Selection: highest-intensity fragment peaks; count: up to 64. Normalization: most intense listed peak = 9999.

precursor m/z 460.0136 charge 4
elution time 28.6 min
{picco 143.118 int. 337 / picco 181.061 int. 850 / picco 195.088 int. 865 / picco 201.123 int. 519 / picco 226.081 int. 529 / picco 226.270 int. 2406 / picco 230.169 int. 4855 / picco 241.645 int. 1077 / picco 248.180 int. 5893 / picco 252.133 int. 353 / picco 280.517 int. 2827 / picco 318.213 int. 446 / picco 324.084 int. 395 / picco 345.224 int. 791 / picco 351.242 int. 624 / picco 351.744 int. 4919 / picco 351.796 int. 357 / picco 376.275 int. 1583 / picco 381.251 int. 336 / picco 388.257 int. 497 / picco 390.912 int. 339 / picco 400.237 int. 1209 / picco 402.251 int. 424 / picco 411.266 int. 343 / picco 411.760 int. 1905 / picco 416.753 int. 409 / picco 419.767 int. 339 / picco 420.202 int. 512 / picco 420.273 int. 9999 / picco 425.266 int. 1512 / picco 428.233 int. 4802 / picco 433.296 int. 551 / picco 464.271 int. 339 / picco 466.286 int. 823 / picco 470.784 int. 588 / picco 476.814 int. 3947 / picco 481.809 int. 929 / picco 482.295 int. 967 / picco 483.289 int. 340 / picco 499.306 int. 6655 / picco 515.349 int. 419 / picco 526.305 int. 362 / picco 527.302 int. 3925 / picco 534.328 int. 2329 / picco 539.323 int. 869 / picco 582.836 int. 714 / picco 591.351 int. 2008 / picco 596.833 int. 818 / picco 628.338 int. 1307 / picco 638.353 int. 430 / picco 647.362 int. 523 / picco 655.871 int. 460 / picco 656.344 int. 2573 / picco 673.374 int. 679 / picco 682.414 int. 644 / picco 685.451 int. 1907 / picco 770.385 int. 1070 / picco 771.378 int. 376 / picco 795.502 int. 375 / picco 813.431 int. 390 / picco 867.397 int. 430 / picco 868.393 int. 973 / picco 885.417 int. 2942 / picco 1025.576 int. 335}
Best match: [TMT6plex]-Q[Ammonia-loss]SVENDIHGLRK[TMT6plex]
Posterior probability: 70%
Next best: n/a
Annotated peaks: 195.088 -> HG internal | 230.169 -> intact tag | 280.517 -> y(5)+++ | 318.213 -> y(6)+++ | 351.744 -> y(4)++ | 376.275 -> y(1) | 400.237 -> a(2) | 411.760 -> y(5)-NH3++ | 420.273 -> y(5)++ | 428.233 -> b(2) | 464.271 -> HGLR internal | 476.814 -> y(6)++ | 499.306 -> a(3) | 515.349 -> y(2)-NH3 | 527.302 -> b(3) | 534.328 -> y(7)++ | 582.836 -> y(8)-NH3++ | 591.351 -> y(8)++ | 647.362 -> y(9)-NH3++ | 655.871 -> y(9)++ | 656.344 -> b(4) | 685.451 -> y(4)-NH3 | 770.385 -> b(5) | 867.397 -> b(6)-H2O | 868.393 -> b(6)-NH3 | 885.417 -> b(6)

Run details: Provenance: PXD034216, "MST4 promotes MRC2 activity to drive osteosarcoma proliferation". The sample is from Homo sapiens. The sample: strain: SaOS-2; material: osteosarcoma cells; tmt mix: MST4 overexpression and empty vector control, three replicates each. Proteins were proteolysed with trypsin. Acquisition: HCD on Orbitrap Fusion.